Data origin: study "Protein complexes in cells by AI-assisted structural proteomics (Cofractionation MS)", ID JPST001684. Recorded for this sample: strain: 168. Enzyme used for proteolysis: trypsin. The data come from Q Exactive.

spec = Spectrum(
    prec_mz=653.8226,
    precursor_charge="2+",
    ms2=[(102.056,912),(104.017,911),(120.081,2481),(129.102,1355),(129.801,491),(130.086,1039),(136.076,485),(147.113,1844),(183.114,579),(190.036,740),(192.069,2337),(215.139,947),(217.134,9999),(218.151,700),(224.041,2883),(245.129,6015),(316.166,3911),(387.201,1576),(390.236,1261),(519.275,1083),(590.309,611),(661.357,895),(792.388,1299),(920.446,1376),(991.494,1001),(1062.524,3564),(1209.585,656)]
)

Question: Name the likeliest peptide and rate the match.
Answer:
* PFAAQMAAETAAK 90%

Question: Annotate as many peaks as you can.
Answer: a2 (217.13), b2 (245.13), b3 (316.17), y11 (1062.52), immonium F (120.08), y1 (147.11), b4 (387.20), y9 (920.45), y1-H2O (129.10), y8 (792.39), y4 (390.24), y5 (519.28), y1-NH3 (130.09), y10 (991.49), immonium E (102.06), y7 (661.36), y2 (218.15), y12 (1209.59), y6 (590.31)

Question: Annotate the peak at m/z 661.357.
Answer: The signal at m/z 661.357 corresponds to y7, namely the last 7 residues (AAETAAK), charge 1+.